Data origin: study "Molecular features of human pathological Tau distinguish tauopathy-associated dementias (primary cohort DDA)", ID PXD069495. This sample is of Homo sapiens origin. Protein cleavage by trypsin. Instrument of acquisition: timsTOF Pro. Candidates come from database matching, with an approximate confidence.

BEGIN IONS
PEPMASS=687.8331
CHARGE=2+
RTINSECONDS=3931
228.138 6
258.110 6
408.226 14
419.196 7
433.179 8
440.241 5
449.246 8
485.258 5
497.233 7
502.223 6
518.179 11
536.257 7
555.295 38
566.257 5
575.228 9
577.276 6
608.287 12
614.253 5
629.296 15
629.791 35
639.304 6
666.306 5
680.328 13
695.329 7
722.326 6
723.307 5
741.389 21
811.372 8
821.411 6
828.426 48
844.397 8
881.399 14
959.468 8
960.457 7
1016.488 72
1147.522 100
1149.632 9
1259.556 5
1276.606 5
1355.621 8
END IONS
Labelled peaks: y3 +FNK (408.226); y4 +F (555.295); y6 +SV (741.389); y7 +S (828.426)
Potential peptides:
#1 WSVC(pam)SSVFFNK [strong]
Modifications: propionamide on C4; Error: +5.7 ppm; Matched intensity: 21%; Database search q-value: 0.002; Protein: Spermatogenesis-associated protein 31G1 (SPATA31G1, Q5VYM1); Position in protein: 222-232; Species: Homo sapiens; Precursor neutral mass: 1373.652 Da